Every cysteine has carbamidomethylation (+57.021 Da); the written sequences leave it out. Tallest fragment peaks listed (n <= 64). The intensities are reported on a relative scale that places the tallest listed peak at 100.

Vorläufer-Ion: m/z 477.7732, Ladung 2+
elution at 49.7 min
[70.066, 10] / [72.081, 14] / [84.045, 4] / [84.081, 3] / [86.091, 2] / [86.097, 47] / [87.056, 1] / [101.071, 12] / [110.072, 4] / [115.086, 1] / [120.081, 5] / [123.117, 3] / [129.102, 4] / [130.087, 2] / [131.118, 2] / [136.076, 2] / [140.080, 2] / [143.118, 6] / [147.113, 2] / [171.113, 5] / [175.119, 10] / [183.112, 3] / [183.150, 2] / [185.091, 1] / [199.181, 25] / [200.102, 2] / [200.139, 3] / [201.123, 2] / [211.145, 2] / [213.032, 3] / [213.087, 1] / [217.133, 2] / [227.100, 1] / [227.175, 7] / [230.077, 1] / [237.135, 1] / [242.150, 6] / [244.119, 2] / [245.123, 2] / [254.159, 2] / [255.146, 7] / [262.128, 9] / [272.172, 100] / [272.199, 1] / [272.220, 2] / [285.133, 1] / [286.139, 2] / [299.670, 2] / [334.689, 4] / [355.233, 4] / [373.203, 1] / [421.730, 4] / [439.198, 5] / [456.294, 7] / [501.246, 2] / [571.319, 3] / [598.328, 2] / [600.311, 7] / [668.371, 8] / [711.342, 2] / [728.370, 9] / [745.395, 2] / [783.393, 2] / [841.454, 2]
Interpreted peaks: 175.119 (y1+), 272.172 (y2+), 501.246 (y4+), 600.311 (y5+), 728.370 (y6+), 841.454 (y7+), 227.175 (b2+), 355.233 (b3+), 254.159 (y2-H2O+), 255.146 (y2-NH3+), 711.342 (y6-NH3+), 199.181 (a2+), 185.091 (internal-DP-CO), 213.087 (internal-DP), 230.077 (internal-ND), 242.150 (internal-LQ), 70.066 (immonium P), 72.081 (immonium V), 84.045 (immonium Q-NH3), 86.097 (immonium L/I), 87.056 (immonium N), 101.071 (immonium Q)
Top hit: ILQVNDPR
Match probability: 99%
Alternatives: n/a
Modifications: none
Monoisotopic mass: 953.5294 Da
Precursor error: +2.5 ppm
Share of listed intensity explained: 69%
Bonds covered: 6 of 7
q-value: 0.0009
Measured neutral mass: 953.532 Da
Order not fixed by the main ion series: N5-D6

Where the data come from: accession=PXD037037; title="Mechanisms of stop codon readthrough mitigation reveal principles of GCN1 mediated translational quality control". The study covers Caenorhabditis elegans and Homo sapiens. Digestion enzyme: trypsin. Tandem mass spectra were obtained on Q Exactive HF by means of HCD fragmentation.